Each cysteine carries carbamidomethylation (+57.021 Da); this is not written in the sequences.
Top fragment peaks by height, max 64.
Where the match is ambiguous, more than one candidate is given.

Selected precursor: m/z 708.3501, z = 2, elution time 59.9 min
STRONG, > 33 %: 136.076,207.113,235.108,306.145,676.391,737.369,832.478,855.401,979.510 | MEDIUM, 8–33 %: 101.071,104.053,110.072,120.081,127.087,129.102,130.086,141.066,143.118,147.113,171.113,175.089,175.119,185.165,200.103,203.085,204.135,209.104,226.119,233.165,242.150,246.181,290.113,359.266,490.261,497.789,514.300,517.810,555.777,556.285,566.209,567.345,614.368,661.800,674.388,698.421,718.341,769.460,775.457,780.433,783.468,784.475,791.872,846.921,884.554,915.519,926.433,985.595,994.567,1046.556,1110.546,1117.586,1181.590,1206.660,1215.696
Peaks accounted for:
147.113  y1 +K
246.181  y2 +V
359.266  y3 +L
676.391  y6 +STE
775.457  y7 +V
832.478  y8 +G
979.510  y9 +M[Oxidation]
490.261  y9 2+
1110.546  y10 +M
555.777  y10 2+
1181.590  y11 +A
235.108  b2 +YA
306.145  b3 +A
129.102  y1-H2O
130.086  y1-NH3
915.519  y9-CH4SO
1046.556  y10-CH4SO
1117.586  y11-CH4SO
566.209  b5-H2O
207.113  a2
175.089  internal-AM-CO
203.085  internal-AM
104.053  Imm-M
136.076  Imm-Y
ID: YAAMM[Oxidation]GVSTELVK, 0.99
Modifications: oxidation on M5
Chemical formula: C61H102N14O20S2
Calculated mass: 1414.6836 Da
Error: +1.4 ppm
Backbone bonds with an ion: 9 of 12
Measured neutral mass: 1414.686 Da

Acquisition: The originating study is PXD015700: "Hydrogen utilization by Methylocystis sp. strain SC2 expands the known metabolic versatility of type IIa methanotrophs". The biological source of the sample is Methylocystis hydrogenophila. Recorded for this sample: strain: SC2; material: cells. Enzymatic digestion was performed using trypsin. Instrument | Q Exactive.